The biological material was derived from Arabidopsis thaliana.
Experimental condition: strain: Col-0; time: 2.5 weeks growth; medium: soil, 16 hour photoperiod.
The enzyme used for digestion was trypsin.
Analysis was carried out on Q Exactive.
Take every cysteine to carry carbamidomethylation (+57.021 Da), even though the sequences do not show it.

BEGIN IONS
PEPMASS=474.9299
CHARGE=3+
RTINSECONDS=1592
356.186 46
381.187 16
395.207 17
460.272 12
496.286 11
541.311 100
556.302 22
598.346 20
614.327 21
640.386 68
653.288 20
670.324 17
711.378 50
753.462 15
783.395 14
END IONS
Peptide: LQENANLVGSHLK (confidence 0.90)
PTMs: none | Elemental formula: C61H103N19O20 | Monoisotopic mass: 1421.7627 Da | Bonds covered: 3 of 12 | Measured neutral mass: 1421.768 Da
Annotation:
381.187  internal VGSH
395.207  internal GSHL
541.311  y5
640.386  y6
653.288  b6-NH3
670.324  b6
753.462  y7
783.395  b7